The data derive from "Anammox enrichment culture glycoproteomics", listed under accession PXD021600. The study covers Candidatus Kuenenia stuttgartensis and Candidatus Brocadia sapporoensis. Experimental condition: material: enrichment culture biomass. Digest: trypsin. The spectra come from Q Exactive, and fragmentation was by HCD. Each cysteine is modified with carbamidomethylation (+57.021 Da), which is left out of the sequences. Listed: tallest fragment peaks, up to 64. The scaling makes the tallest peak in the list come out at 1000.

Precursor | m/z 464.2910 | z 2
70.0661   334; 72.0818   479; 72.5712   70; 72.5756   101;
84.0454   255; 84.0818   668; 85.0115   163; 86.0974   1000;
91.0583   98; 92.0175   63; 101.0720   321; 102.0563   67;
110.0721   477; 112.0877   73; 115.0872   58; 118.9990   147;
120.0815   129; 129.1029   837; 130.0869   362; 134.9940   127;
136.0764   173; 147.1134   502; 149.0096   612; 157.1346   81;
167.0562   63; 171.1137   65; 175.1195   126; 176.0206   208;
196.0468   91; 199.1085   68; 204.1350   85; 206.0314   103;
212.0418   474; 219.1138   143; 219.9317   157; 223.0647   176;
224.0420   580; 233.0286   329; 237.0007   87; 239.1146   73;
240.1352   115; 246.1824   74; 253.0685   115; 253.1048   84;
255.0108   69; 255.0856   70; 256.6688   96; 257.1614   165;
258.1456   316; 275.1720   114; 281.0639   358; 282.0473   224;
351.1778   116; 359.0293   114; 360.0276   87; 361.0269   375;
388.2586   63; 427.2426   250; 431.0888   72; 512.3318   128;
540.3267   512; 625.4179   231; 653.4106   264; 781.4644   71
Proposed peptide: GRNVIIQK
Match confidence: probable
Modified residues: none
Elemental formula: C40H74N14O11
Calculated monoisotopic mass: 926.5661 Da
Intensity explained: 47%
Precursor neutral mass: 926.567 Da
Order not shown by the fragments: G1-V4
Ion assignments: [(86.0974, "immonium L/I"), (129.1029, "y1-18"), (84.0818, "immonium K-17"), (540.3267, "b5"), (147.1134, "y1"), (72.0818, "immonium V"), (130.0869, "y1-17"), (101.0720, "immonium Q"), (258.1456, "y2-17"), (653.4106, "b6"), (84.0454, "immonium Q-17"), (427.2426, "b4"), (625.4179, "a6"), (257.1614, "y2-18"), (512.3318, "a5"), (275.1720, "y2"), (112.0877, "immonium R-17"), (781.4644, "b7"), (388.2586, "y3")]